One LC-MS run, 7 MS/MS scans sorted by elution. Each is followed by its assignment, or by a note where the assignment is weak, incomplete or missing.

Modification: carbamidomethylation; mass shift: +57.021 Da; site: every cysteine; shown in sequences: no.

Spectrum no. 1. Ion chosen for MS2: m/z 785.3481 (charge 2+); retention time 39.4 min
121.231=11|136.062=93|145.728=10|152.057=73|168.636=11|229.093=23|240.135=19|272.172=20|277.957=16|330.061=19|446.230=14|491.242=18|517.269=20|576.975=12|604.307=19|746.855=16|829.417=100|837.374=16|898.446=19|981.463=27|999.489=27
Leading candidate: ASVSQTS(+79.97)PQSASSPR (95%)
Calculated monoisotopic mass: 1568.6832 Da; Error: -1.0 ppm; From protein: RB1-inducible coiled-coil protein 1 (RB1CC1, Q8TDY2); Precursor neutral mass: 1568.682 Da
Fragment ions:
- 272.172: y2
- 446.230: y4
- 517.269: y5
- 604.307: y6
- 829.417: y8
- 898.446: y9-98
- 999.489: y10-98
- 240.135: b3-18

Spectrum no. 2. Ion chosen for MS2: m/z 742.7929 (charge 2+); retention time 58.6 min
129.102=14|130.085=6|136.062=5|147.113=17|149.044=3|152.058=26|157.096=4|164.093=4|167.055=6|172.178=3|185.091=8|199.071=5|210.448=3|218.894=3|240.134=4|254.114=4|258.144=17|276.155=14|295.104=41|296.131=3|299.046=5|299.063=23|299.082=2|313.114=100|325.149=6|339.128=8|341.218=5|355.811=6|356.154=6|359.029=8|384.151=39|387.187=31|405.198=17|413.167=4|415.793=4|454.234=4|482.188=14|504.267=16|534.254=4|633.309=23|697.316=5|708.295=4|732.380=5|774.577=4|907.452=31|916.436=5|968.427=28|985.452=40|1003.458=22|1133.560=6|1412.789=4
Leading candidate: (-17.03)-QSNASS(+79.97)DVEVEEK (90%); (-17.03)-QSNAS(+79.97)SDVEVEEK (5%)
These differ only in where the modification sits.
Calculated monoisotopic mass: 1483.5716 Da; Error: -0.2 ppm; From protein: PC4 and SFRS1-interacting protein (PSIP1, O75475); Precursor neutral mass: 1483.571 Da
Fragment ions for the leading candidate:
- 147.113: y1
- 276.155: y2
- 405.198: y3
- 504.267: y4
- 633.309: y5
- 732.380: y6
- 199.071: b2
- 313.114: b3
- 384.151: b4
- 129.102: y1-18
- 130.085: y1-17
- 258.144: y2-18
- 387.187: y3-18
- 1003.458: y9-98
- 295.104: b3-18
- 356.154: a4

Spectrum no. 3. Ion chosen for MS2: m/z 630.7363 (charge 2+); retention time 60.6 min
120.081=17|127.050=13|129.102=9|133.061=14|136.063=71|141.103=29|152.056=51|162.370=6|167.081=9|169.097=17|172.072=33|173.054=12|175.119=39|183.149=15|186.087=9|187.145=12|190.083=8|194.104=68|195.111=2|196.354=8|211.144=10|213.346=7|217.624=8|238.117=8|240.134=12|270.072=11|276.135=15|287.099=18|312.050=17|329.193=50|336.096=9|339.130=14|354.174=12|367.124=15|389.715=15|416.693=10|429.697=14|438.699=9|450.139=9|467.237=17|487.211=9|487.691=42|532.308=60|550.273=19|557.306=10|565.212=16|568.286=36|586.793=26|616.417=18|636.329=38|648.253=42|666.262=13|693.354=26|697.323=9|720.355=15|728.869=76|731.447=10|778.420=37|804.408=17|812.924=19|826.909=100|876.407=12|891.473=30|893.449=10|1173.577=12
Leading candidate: GNDPLTS(+79.97)S(+79.97)PGR (90%); GNDPLT(+79.97)SS(+79.97)PGR (5%)
These differ only in where the modification sits.
Calculated monoisotopic mass: 1259.4585 Da; Error: -0.3 ppm; From protein: DNA replication licensing factor MCM2 (MCM2, P49736); Precursor neutral mass: 1259.458 Da
Fragment ions for the leading candidate:
- 175.119: y1
- 329.193: y3
- 487.691: y8^2
- 172.072: b2
- 287.099: b3
- 565.212: y5-98
- 666.262: y6-98
- 876.407: y8-98
- 438.699: y8-98^2
- 270.072: b3-17
- 367.124: b4-17

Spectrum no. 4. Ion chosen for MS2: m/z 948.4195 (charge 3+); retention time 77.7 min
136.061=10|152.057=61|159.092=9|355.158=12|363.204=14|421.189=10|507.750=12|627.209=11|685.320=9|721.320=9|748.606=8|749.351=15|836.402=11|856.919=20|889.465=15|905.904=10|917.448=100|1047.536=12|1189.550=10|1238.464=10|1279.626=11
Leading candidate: GGPTSHPSPVPPPASS(+79.97)PS(+79.97)PLSGSALCGGK (40%); GGPTSHPSPVPPPASSPS(+79.97)PLS(+79.97)GSALCGGK (10%); GGPTSHPSPVPPPASS(+79.97)PSPLS(+79.97)GSALCGGK (10%); GGPTSHPSPVPPPAS(+79.97)SPS(+79.97)PLSGSALCGGK (10%)
These differ only in where the modification sits.
Precursor neutral mass: 2842.237 Da
Fragment ions for the leading candidate:
- 421.189: y4
- 749.351: y8
- 836.402: y9
- 721.320: b8
- 917.448: b10
- 507.750: b11^2
- 1279.626: b14

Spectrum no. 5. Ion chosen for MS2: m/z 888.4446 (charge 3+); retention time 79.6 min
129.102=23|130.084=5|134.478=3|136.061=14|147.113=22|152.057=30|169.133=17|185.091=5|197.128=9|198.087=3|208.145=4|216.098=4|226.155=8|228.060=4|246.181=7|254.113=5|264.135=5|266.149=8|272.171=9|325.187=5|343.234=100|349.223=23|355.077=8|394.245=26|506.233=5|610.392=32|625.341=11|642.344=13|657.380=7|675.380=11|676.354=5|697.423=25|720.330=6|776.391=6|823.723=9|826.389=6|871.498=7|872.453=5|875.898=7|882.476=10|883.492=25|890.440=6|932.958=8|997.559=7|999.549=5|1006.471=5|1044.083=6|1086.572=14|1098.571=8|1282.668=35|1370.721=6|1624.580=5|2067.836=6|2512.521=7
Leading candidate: KPPAPPSPVQSQS(+79.97)PSTNWSPAVPVK (95%)
Calculated monoisotopic mass: 2662.3156 Da; Error: -1.4 ppm; From protein: Serine/arginine repetitive matrix protein 1 (SRRM1, Q8IYB3); Precursor neutral mass: 2662.312 Da
Fragment ions:
- 147.113: y1
- 246.181: y2
- 343.234: y3
- 610.392: y6
- 697.423: y7
- 1282.668: y12
- 226.155: b2
- 394.245: b4
- 675.380: b7
- 871.498: b9
- 129.102: y1-18
- 130.084: y1-17
- 676.354: y13-98^2
- 208.145: b2-18
- 642.344: b13-98^2
- 169.133: int. PV-28
- 185.091: int. PS
- 197.128: int. PV
- 198.087: int. QS-18
- 216.098: int. QS
- 266.149: int. PPA
- 325.187: int. PVQ

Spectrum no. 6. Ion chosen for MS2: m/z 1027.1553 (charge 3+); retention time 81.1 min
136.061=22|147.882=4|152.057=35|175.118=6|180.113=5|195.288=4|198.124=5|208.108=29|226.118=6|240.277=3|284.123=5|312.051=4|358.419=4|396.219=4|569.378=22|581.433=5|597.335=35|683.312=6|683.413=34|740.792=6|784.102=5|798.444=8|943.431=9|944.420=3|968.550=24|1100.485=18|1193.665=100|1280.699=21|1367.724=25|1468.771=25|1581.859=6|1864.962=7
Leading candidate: QPPGTQQSHSS(+79.97)PGEITSSPQGLDNPALLR (60%); QPPGTQQSHS(+79.97)SPGEITSSPQGLDNPALLR (15%); QPPGTQQS(+79.97)HSSPGEITSSPQGLDNPALLR (5%)
These differ only in where the modification sits.
From protein: Protein DDI1 homolog 2 (DDI2, Q5TDH0); Precursor neutral mass: 3078.444 Da
Fragment ions for the leading candidate:
- 175.118: y1
- 569.378: y5
- 683.413: y6
- 798.444: y7
- 968.550: y9
- 1193.665: y11
- 597.335: y11^2
- 1280.699: y12
- 1367.724: y13
- 1468.771: y14
- 1581.859: y15
- 1864.962: y18
- 226.118: b2
- 208.108: b2-18
- 943.431: b9-18
- 944.420: b9-17
- 740.792: b14-18^2
- 198.124: a2
- 284.123: int. PGE

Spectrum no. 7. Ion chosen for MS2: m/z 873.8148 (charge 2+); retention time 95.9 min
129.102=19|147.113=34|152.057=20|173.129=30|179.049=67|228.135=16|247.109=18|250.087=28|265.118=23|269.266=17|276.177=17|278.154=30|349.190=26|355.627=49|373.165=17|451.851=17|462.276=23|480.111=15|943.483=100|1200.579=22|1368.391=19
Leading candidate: EYDS(+79.97)GDT(+79.97)DEIIAMK (40%); EY(+79.97)DS(+79.97)GDTDEIIAMK (30%); EY(+79.97)DSGDT(+79.97)DEIIAMK (20%)
These differ only in where the modification sits.
From protein: Nucleolar protein 8 (NOL8, Q76FK4); Precursor neutral mass: 1745.615 Da
Fragment ions for the leading candidate:
- 147.113: y1
- 278.154: y2
- 349.190: y3
- 462.276: y4
- 129.102: y1-18
- 265.118: a2

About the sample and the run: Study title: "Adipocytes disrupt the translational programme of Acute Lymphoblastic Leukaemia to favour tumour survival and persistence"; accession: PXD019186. Species: Homo sapiens. Recorded for this sample: strain: Nalm-6; material: leukaemia cells isolated from co-culture; health: acute lymphoblastic leukaemia; medium: RPMI 1640 with 10% FBS; extract: phosphopeptides (TiO2 enrichment). Proteolysis: trypsin. The instrument in this experiment was Q Exactive.